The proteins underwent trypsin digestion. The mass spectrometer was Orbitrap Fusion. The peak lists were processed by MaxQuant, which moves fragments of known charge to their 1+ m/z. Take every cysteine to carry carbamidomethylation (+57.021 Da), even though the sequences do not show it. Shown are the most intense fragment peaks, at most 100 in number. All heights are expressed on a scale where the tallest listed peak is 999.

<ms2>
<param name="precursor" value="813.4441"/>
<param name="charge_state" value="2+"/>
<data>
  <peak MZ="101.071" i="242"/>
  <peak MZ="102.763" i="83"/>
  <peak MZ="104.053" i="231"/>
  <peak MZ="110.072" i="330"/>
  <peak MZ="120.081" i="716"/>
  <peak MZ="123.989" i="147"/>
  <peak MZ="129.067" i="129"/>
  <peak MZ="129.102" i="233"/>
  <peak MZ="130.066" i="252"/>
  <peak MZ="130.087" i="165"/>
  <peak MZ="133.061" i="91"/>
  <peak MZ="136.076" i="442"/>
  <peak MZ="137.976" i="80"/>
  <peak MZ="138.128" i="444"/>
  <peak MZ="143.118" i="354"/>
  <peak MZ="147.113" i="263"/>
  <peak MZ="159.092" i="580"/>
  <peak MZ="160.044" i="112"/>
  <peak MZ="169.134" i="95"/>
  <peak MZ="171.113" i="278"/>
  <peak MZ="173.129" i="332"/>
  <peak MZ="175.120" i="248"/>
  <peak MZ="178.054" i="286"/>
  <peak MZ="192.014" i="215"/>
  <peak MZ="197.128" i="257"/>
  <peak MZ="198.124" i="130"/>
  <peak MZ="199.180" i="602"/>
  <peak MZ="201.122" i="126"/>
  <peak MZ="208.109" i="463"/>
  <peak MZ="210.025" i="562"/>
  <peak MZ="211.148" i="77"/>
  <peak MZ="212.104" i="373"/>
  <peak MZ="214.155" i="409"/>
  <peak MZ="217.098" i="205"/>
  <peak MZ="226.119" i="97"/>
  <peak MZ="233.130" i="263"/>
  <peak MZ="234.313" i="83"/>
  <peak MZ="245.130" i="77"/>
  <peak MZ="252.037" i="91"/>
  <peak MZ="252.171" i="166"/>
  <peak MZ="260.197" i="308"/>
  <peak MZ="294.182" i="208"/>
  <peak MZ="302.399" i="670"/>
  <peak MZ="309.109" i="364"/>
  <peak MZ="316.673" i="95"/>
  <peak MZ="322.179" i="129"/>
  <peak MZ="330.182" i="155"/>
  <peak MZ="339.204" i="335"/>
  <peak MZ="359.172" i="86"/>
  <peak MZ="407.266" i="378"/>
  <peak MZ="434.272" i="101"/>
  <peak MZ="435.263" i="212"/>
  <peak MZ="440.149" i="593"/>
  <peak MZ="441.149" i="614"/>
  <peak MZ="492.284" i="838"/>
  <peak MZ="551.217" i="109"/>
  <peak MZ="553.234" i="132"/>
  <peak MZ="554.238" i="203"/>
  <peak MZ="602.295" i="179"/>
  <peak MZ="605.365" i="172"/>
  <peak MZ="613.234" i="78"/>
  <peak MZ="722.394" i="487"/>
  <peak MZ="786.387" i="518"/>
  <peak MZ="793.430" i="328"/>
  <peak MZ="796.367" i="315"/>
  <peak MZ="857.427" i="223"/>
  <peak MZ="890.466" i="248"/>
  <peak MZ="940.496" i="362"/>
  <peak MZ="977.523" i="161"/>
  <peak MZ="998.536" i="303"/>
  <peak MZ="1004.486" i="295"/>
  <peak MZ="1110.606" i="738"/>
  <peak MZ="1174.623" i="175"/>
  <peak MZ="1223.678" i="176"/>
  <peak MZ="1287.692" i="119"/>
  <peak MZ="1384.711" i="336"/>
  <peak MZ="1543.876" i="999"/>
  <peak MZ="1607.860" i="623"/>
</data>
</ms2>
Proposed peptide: QPLIGLFAPGNM(ox)PVR, probability 0.98
PTMs: oxidation on M12
Formula: C74H120N20O19S
Bond coverage: 7 of 14
Observed mass: 1624.874 Da
Order not shown by the fragments: Q1-P2, G5-L6, P9-V14
Explained peaks:
101.071 → a1
104.053 → imm M
120.081 → imm F
175.120 → y1
198.124 → a2
208.109 → b2-H2O
226.119 → b2
322.179 → b3-NH3
339.204 → b3
434.272 → b4-H2O
435.263 → b4-NH3
492.284 → b5-NH3
605.365 → b6-NH3
722.394 → y7-CH4SO
786.387 → y7
793.430 → y8-CH4SO
857.427 → y8
1004.486 → y9
1110.606 → y11-CH4SO
1174.623 → y11
1287.692 → y12